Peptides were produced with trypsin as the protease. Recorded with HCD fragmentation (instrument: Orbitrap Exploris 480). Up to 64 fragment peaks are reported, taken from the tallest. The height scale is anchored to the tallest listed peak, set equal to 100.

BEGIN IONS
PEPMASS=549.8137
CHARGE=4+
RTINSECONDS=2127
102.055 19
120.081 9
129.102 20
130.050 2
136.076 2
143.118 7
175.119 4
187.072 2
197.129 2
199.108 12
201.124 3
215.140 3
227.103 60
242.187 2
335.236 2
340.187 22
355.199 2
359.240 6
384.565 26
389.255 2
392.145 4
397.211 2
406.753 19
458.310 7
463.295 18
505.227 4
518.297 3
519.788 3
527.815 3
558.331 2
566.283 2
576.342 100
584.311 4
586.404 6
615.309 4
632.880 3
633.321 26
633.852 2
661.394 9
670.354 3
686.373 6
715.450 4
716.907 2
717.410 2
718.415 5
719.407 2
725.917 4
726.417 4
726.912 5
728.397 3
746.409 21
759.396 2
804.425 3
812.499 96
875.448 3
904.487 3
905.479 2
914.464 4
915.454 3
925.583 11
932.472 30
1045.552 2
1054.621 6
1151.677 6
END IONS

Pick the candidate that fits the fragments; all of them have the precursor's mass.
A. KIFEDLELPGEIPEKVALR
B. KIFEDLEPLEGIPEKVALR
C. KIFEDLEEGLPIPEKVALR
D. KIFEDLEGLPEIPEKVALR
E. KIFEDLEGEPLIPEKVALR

Choice D (KIFEDLEGLPEIPEKVALR). Totals of matched b and y ions: 20 for A, 18 for B, 18 for C, 26 for D and 20 for E.

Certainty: 99%
Peaks accounted for: 102.055 Imm-E, 120.081 Imm-F, 175.119 y1+, 187.072 internal EG, 199.108 internal PE-CO, 227.103 internal PE, 242.187 b2+, 340.187 internal LPE, 355.199 internal PEK, 359.240 y3+, 384.565 y10+++, 389.255 b3+, 392.145 internal FED, 397.211 internal EGLP, 406.753 y7++, 458.310 y4+, 463.295 y8++, 505.227 internal IFED, 518.297 b4+, 527.815 y9++, 566.283 internal PEIPE, 576.342 y10++, 586.404 y5+, 615.309 b5-H2O+, 632.880 y11++, 633.321 b5+, 661.394 y12++, 715.450 y6+, 716.907 y13-H2O++, 717.410 y13-NH3++, 718.415 a6+, 725.917 y13++, 726.417 y13++ isotope, 726.912 y13++ 2nd isotope, 728.397 b6-H2O+, 746.409 b6+, 812.499 y7+, 875.448 b7+, 904.487 y16++, 914.464 b8-H2O+, 915.454 b8-NH3+, 925.583 y8+, 932.472 b8+, 1045.552 b9+, 1054.621 y9+, 1151.677 y10+